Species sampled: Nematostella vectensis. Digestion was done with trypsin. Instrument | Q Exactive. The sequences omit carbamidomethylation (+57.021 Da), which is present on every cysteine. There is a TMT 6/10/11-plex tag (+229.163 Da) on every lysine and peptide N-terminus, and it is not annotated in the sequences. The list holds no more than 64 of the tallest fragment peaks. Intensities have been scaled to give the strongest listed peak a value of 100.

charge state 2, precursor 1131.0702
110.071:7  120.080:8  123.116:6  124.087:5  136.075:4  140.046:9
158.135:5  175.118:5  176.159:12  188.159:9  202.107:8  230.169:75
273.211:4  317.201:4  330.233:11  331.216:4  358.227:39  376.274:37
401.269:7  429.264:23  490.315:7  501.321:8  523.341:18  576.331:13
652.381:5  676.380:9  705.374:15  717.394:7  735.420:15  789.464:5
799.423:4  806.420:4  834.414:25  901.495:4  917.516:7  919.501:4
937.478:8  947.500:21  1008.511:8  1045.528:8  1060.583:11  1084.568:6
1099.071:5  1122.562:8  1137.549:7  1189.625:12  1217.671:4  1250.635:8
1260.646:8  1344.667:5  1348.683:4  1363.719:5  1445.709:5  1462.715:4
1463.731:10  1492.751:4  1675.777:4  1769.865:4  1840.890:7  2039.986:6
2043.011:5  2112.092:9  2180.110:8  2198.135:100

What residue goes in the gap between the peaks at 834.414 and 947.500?
The spacing of 113.086 matches leucine or isoleucine (L/I), whose residue mass is 113.084.

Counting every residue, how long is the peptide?
It has 15 residues.

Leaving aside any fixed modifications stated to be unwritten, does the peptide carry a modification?
Yes, modified as follows: oxidation on M12.

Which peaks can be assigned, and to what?
Imm-F at 120.080, whole tag at 230.169, a1 at 330.233, b1 at 358.227, y1 at 376.274, a2 at 401.269, b2 at 429.264, y2 at 523.341, b3 at 576.331, y3 at 652.381, b4 at 705.374, y4-CH4SO at 735.420, y4 at 799.423, a5 at 806.420, b5 at 834.414, a6 at 919.501, y6-CH4SO at 937.478, b6 at 947.500, y7-CH4SO at 1008.511, b7 at 1060.583, parent-CH4SO(2+) at 1099.071, parent-NH3(2+) at 1122.562, y8-CH4SO at 1137.549, b8 at 1189.625, y9-CH4SO at 1250.635, y10-CH4SO at 1363.719, b11 at 1462.715

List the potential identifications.
QAFEELLEASDM(ox)EFK
Reliability: 0.99
Could also be: none found

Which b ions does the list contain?
b1, b2, b3, b4, b5, b6, b7, b8 and b11.

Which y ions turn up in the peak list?
y1, y2, y3 and y4.

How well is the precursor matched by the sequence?
Since the calculated m/z is 1131.0742, the error works out to -3.6 ppm.